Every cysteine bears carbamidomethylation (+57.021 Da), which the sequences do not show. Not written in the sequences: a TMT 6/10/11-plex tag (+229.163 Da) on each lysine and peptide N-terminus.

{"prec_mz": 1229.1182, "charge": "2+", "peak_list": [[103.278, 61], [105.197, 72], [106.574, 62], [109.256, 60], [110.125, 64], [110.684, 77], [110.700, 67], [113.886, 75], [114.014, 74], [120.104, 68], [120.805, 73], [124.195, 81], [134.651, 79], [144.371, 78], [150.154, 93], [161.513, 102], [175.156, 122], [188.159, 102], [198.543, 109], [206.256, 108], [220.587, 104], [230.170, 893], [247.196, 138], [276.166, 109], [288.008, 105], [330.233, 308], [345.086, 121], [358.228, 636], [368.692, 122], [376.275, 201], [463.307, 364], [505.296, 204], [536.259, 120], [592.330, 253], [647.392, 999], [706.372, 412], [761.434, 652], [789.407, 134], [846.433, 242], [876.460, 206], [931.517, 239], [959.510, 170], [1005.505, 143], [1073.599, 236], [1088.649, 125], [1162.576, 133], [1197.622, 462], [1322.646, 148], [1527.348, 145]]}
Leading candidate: QFSNM[Oxidation]GLLSQTEDNPSSK 99%
Mods: oxidation on M5
Chemical formula: C98[13C]8H171N25[15N]2O37S
Calculated monoisotopic mass: 2456.2259 Da
Precursor mass error: -1.6 ppm
Intensity explained: 60%
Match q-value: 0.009
Source protein: Trinucleotide repeat-containing gene 6B protein (Tnrc6b, Q8BKI2)
Protein positions: 1099-1116
Organism: Mus musculus
Assignments:
tag ion: 230.170
a(1): 330.233
b(1): 358.228
y(1): 376.275
y(2): 463.307
b(2): 505.296
b(3): 592.330
y(4): 647.392
b(4): 706.372
y(5): 761.434
b(5)-64: 789.407
b(6)-64: 846.433
y(6): 876.460
b(7)-64: 959.510
y(7): 1005.505

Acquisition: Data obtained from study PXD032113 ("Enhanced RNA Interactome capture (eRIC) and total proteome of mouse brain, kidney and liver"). Derived from Mus musculus. Sample details: strain: C57BL/6J; genotype: wild type. Proteins were digested with trypsin. The instrument was Orbitrap Fusion Lumos.